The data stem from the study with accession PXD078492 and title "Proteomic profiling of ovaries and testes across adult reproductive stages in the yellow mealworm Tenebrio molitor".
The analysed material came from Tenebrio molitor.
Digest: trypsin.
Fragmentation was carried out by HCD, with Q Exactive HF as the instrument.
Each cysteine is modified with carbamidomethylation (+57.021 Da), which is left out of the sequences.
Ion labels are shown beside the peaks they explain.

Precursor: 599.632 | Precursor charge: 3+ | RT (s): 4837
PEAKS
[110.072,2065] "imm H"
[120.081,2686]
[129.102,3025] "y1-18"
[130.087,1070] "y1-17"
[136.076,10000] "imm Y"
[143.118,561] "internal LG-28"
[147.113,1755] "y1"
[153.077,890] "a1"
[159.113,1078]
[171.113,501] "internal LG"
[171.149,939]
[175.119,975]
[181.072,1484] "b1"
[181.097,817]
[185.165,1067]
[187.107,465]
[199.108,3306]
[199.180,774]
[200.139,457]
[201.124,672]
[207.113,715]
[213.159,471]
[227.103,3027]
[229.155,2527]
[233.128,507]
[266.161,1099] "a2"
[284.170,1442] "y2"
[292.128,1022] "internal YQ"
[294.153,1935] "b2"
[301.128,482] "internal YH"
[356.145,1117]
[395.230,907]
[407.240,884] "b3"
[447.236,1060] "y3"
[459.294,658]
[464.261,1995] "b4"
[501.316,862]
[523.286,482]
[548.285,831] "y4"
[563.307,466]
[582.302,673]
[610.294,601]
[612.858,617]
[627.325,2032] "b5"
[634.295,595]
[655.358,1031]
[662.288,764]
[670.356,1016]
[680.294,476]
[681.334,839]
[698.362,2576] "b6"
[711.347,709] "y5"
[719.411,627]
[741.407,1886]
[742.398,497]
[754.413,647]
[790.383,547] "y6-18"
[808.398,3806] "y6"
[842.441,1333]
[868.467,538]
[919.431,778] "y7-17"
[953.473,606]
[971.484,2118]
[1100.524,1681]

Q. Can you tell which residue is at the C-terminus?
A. Lysine (K)

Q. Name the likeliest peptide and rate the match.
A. [Carbamyl]-HLLGYAYQPYTYHK
Match confidence: 85%
Other contenders: none of these, 15%